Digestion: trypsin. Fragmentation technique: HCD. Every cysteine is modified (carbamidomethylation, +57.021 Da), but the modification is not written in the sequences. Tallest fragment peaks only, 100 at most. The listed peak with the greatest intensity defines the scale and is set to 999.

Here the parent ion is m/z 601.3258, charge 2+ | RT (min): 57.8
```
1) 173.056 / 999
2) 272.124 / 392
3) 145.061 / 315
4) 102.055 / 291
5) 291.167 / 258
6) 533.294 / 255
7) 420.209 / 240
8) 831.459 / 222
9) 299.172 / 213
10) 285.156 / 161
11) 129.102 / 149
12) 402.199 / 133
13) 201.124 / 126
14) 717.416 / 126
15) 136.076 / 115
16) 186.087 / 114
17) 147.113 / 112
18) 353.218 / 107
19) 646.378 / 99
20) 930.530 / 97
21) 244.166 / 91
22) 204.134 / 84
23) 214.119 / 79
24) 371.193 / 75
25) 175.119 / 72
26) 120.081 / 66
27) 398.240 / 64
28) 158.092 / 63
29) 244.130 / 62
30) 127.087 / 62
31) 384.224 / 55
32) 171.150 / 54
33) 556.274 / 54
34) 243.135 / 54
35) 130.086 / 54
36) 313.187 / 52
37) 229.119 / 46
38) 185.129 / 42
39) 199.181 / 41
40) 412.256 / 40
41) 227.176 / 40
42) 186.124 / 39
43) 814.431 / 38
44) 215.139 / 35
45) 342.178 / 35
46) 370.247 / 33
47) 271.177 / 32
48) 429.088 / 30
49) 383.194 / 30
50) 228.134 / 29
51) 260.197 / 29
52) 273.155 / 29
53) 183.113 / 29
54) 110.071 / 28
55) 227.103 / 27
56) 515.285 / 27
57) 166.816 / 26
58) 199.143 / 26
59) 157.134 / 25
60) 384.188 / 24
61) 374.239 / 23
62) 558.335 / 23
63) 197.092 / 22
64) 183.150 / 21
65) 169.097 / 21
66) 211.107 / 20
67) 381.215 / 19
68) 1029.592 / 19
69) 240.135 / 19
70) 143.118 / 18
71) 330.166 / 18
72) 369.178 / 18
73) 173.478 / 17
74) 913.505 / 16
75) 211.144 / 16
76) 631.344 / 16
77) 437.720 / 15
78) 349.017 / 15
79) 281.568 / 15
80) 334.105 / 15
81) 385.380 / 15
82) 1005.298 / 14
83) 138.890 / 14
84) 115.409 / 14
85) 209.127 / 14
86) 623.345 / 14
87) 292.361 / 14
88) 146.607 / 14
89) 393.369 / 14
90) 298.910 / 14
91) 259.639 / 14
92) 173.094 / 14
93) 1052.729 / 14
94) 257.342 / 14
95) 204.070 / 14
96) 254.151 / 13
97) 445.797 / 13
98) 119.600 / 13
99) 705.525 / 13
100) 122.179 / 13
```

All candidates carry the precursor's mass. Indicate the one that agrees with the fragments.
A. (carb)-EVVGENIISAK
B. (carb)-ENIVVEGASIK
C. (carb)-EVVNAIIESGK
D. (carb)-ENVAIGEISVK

The answer is C.

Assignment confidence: 99%
Peak labels:
mz,ion
147.113,y1
204.134,y2
291.167,y3
420.209,y4
533.294,y5
646.378,y6
717.416,y7
831.459,y8
930.530,y9
1029.592,y10
173.056,b1
272.124,b2
371.193,b3
556.274,b5
129.102,y1-H2O
130.086,y1-NH3
186.124,y2-H2O
273.155,y3-H2O
402.199,y4-H2O
515.285,y5-H2O
814.431,y8-NH3
913.505,y9-NH3
145.061,a1
244.130,a2
157.134,internal AI-CO
158.092,internal NA-CO
171.150,internal VV-CO
185.129,internal AI
186.087,internal NA
199.143,internal VV
199.181,internal II-CO
214.119,internal VN
215.139,internal IE-CO
227.176,internal II
243.135,internal IE
285.156,internal VNA
299.172,internal NAI
313.187,internal VVN
330.166,internal IES
384.224,internal VVNA
398.240,internal VNAI
412.256,internal NAII
102.055,Imm-E